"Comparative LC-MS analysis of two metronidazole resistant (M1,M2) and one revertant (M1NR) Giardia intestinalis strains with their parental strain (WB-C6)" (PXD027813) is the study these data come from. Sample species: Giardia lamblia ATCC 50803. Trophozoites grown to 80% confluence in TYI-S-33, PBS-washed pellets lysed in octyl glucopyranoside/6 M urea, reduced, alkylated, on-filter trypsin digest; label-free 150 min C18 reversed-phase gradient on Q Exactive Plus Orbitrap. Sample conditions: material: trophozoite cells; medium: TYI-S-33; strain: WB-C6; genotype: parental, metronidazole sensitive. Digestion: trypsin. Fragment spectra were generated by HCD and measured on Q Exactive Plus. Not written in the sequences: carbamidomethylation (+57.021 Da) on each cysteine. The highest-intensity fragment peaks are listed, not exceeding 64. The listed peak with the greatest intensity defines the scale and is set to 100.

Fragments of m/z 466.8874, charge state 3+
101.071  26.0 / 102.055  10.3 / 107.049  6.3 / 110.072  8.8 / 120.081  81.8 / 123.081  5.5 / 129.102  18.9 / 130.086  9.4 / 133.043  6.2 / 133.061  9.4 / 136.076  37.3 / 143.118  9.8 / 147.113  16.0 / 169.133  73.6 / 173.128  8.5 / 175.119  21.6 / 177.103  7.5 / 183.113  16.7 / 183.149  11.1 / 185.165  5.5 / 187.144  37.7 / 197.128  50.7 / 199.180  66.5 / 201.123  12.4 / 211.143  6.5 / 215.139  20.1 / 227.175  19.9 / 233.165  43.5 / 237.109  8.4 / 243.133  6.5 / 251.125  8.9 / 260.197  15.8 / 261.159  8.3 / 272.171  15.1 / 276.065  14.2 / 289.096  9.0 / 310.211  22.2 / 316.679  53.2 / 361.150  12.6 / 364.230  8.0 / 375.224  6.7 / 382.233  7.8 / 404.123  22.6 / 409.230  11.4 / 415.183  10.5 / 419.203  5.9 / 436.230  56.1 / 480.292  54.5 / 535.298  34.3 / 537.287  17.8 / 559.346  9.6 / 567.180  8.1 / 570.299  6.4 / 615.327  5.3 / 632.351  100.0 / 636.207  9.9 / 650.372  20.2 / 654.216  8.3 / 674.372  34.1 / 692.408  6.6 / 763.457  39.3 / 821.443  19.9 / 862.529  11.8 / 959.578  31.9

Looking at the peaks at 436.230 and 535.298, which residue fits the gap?
Gap of 99.068 observed, consistent with residue mass 99.068 for valine (V).

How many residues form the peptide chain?
It has 11 residues.

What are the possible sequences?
{"DCQYSIPVFNR": 0.99}

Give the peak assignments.
101.071 = imm(Q), 120.081 = imm(F), 133.043 = imm(C(cam)), 136.076 = imm(Y), 175.119 = y1, 276.065 = b2, 310.211 = int(IPV), 316.679 = y5(2+), 404.123 = b3, 419.203 = y3-NH3, 436.230 = y3, 535.298 = y4, 615.327 = y5-NH3, 632.351 = y5, 636.207 = b5-H2O, 654.216 = b5
Probably mixed in: LFDALDLK, charge 2, m/z 467.77; its peaks: 147.113 = y1, 260.197 = y2, 261.159 = b2, 375.224 = y3, 559.346 = y5, 674.372 = y6, 821.443 = y7